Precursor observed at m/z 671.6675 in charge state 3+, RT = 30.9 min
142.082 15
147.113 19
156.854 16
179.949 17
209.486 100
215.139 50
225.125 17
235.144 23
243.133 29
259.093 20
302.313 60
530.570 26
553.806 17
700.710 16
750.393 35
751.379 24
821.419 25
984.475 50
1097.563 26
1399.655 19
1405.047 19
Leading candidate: IEEELGSSAIYAGENFRK
Match confidence: 90%
Other contenders: none
Modified residues: none | Calculated monoisotopic mass: 2011.9851 Da | Intensity explained: 43% | Backbone bonds with an ion: 6 of 17 | Residues whose order the peaks leave open: I1-E2, E3-A9, G13-R17
Interpreted peaks: y1 = 147.113, y6 = 750.393, y7 = 821.419, y8 = 984.475, y9 = 1097.563, b2 = 243.133, b2-H2O = 225.125, a2 = 215.139, internal EE = 259.093

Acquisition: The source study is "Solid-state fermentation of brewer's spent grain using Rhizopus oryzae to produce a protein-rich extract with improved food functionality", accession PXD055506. Organisms in this study: Hordeum vulgare and Rhizopus arrhizus. Conditions of this sample: treatment: solid-state fermentation with Rhizopus oryzae; material: brewer's spent grain. Enzyme used for proteolysis: trypsin. Data were collected with HCD fragmentation on Q Exactive HF.